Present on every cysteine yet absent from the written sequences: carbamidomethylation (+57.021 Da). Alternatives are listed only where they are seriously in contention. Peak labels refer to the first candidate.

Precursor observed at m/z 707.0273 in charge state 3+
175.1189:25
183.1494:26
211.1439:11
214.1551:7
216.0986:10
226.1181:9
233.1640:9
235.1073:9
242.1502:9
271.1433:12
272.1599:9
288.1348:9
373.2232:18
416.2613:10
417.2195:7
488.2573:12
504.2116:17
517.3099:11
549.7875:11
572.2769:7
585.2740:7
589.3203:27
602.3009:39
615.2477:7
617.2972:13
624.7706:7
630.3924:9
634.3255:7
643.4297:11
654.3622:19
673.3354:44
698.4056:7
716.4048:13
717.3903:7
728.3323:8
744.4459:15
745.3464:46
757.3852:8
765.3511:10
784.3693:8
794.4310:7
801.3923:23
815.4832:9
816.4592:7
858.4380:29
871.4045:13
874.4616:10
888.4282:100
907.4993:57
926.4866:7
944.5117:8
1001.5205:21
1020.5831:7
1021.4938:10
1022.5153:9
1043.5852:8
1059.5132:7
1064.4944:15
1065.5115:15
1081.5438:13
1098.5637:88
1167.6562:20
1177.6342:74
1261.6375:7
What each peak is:
- 175.1189: y1+ +R
- 417.2195: y3+ +NQ
- 488.2573: y4+ +A
- 602.3009: y5+ +N
- 673.3354: y6+ +A
- 801.3923: y7+ +Q
- 888.4282: y8+ +S
- 1001.5205: y9+ +I
- 1098.5637: y10+ +P
- 549.7875: y10++
- 1261.6375: y11+ +Y
- 504.2116: b5+
- 617.2972: b6+ +L
- 745.3464: b7+ +Q
- 858.4380: b8+ +I
- 1021.4938: b9+ +Y
- 585.2740: y5-NH3+
- 784.3693: y7-NH3+
- 871.4045: y8-NH3+
- 1081.5438: y10-NH3+
- 728.3323: b7-NH3+
- 183.1494: internal PI-CO
- 211.1439: internal PI
- 214.1551: internal LQ-CO
- 216.0986: internal SQ
- 242.1502: internal LQ
Best candidate: IGM[+15.9949]DALQIYPISQANANQR
Chance of being right: 99%
Modifications: oxidation on M3
Monoisotopic mass: 2118.0528 Da
Error: +3.4 ppm
Share of listed intensity explained: 54%
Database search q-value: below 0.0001
Protein's organism: Homo sapiens
Observed mass: 2118.060 Da

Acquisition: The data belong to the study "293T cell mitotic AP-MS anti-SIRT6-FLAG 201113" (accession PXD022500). organism=Homo sapiens. Sample conditions: strain: HEK293T; material: cells; treatment: paclitaxel (mitotic arrest); time: mitosis; medium: DMEM with 10% fetal bovine serum; extract: anti-FLAG immunoprecipitation, in-gel digest. Digestion protease: trypsin. MS2 spectra: HCD, acquired on Q Exactive HF.